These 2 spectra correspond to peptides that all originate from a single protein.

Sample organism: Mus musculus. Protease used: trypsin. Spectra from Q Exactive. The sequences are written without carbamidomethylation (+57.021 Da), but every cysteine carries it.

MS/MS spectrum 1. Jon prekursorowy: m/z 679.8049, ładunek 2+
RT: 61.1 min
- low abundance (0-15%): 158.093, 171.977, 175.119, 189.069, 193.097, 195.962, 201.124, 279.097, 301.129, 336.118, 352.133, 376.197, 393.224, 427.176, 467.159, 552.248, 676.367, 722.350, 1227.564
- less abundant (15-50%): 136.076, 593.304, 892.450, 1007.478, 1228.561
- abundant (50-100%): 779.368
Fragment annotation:
175.119 y(1)
393.224 y(3)
593.304 y(5)
722.350 y(6)
779.368 y(7)
892.450 y(8)
1007.478 y(9)
1227.564 y(11)
189.069 b(2)
352.133 b(3)
467.159 b(4)
158.093 y(1)-NH3
376.197 y(3)-NH3
279.097 YD internal
336.118 GYD internal
136.076 Imm-Y
1228.561 y(11) M+1
Rank 1: MGYDLGEAEFAR (confidence 99%)

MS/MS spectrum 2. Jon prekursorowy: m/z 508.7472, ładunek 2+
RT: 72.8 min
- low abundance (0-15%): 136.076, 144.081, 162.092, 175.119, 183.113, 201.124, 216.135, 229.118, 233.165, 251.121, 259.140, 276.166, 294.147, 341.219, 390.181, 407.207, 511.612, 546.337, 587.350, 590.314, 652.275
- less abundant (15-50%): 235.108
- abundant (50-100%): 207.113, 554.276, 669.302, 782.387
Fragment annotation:
175.119 y(1)
276.166 y(2)
407.207 y(3)
554.276 y(4)
669.302 y(5)
782.387 y(6)
235.108 b(2)
259.140 y(2)-NH3
390.181 y(3)-NH3
652.275 y(5)-NH3
207.113 a(2)
201.124 ID-CO internal
229.118 ID internal
Rank 1: SFIDFMTR (confidence 99%)

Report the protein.
Alpha-actinin-2 (Actn2, Q9JI91).

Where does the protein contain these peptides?
MGYDLGEAEFAR (785-796), SFIDFMTR (813-820).

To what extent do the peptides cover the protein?
They cover 20 of 894 residues (2%).